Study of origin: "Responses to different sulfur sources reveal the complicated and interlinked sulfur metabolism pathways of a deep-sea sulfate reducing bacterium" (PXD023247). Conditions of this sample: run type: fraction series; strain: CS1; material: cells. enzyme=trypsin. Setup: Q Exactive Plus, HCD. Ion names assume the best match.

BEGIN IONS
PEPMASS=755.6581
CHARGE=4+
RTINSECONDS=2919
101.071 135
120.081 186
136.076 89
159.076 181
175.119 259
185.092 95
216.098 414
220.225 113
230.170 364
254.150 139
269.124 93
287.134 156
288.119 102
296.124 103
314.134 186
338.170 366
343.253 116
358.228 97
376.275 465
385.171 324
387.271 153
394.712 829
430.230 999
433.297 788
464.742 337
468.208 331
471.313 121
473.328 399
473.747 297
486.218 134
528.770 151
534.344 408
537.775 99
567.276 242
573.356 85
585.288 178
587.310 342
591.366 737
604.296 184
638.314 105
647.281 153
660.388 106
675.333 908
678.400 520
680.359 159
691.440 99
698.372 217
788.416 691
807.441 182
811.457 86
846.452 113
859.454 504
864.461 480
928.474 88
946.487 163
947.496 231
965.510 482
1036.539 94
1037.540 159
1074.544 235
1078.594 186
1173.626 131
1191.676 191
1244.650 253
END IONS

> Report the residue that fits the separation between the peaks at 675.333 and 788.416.
The observed gap, 113.083, agrees with the residue mass of leucine or isoleucine (L/I), 113.084.

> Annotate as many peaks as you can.
675.333: b4 | 433.297: y2 | 591.366: y4 | 788.416: b5 | 678.400: y5 | 859.454: b6 | 965.510: y8 | 864.461: y7 | 376.275: y1 | 216.098: internal SQ | 534.344: y3 | 230.170: tag ion | 385.171: internal APSE | 1244.650: b10 | 1074.544: b8 | 947.496: y8-H2O | 1191.676: y10 | 314.134: internal PSE | 1078.594: y9 | 604.296: b3 | 807.441: y6 | 159.076: internal AS | 585.288: internal PSEATV | 946.487: b7 | 287.134: internal ASQ | 101.071: immonium Q | 486.218: internal PSEAT | 846.452: y7-H2O | 660.388: y5-H2O | 296.124: internal PSE-H2O | 288.119: internal SEA | 185.092: internal PS | 269.124: internal ASQ-H2O | 928.474: b7-H2O | 573.356: y4-H2O

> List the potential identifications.
(+229.16)-DC(+57.02)VALASQVAPSEATVLITGESGTGK(+229.16)
How sure: 0.99
Other candidates: none in contention

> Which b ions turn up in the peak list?
b3, b4, b5, b6, b7, b8 and b10.

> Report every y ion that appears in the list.
y1, y2, y3, y4, y5, y6, y7, y8, y9 and y10.

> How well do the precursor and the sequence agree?
The deviation from the calculated m/z of 755.6560 is +2.8 ppm.